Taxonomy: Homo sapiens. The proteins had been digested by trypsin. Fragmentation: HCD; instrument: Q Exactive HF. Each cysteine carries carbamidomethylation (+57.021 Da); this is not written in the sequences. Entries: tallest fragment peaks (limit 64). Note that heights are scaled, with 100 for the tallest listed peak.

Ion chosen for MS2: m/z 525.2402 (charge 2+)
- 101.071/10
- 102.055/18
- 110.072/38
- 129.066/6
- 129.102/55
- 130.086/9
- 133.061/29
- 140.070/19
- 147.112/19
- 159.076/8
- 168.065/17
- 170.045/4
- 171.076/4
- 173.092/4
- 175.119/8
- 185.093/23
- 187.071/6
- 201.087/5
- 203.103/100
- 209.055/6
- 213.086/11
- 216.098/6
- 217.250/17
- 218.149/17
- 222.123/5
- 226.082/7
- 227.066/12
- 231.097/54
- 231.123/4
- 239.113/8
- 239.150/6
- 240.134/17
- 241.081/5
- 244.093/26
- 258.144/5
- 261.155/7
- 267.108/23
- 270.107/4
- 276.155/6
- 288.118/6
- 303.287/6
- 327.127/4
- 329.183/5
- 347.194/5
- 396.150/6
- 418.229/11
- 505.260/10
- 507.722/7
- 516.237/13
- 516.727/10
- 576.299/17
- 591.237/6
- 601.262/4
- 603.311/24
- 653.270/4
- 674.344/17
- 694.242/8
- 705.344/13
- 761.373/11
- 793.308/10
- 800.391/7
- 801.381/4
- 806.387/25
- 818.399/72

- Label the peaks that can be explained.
  147.112 is y1+; 276.155 is y2+; 505.260 is y4+; 576.299 is y5+; 705.344 is y6+; 806.387 is y7+; 244.093 is b2+; 129.102 is y1-H2O+; 130.086 is y1-NH3+; 258.144 is y2-H2O+; 226.082 is b2-H2O+; 227.066 is b2-NH3+; 327.127 is b3-H2O+; 216.098 is a2+; 516.237 is prec-H2O++; 516.727 is prec-NH3++; 101.071 is Imm-Q; 102.055 is Imm-E

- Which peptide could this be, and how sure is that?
  DQTEATQEK - 99%
Probable co-eluting peptide: TEGSAGQAEAK, 2+, precursor 524.75. Ions: 218.149 is y2+; 231.097 is b2+; 288.118 is b3+; 347.194 is y3+; 418.229 is y4+; 603.311 is y6+; 674.344 is y7+; 761.373 is y8+; 818.399 is y9+